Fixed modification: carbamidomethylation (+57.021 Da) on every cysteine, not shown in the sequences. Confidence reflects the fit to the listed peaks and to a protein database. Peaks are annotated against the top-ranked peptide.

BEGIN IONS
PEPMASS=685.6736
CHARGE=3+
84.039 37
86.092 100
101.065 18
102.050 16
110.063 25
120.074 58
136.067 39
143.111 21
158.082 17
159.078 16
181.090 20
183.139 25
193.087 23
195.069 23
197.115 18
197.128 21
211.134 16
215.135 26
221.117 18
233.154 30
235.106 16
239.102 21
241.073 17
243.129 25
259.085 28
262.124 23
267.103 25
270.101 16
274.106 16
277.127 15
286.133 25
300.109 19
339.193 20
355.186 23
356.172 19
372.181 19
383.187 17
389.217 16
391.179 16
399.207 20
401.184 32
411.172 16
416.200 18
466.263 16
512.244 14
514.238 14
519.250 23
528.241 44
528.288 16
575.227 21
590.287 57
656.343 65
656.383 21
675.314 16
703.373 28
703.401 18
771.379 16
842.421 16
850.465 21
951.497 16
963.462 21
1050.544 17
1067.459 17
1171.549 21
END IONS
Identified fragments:
y5: 519.250
y6 +A: 590.287
y7 +L: 703.373
y9 +TF: 951.497
y10 +V: 1050.544
Sequences that fit:
- FGEPSDVSSVVTFLASEGAR, 90%
Modifications: none | Calculated monoisotopic mass: 2053.9956 Da | Matched intensity: 9% | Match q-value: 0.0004 | From protein: 3-oxoacyl-[acyl-carrier-protein] reductase FabG (fabG, P51831) | Position in protein: 212-231 | Organism: Bacillus subtilis | Measured neutral mass: 2053.999 Da | Residues the ladder does not order: F1-V10, T12-F13, S16-R20

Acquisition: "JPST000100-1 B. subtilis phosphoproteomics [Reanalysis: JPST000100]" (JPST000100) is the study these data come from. This one is from Bacillus subtilis. Proteolysis was carried out with trypsin. MS/MS acquired on TripleTOF 5600.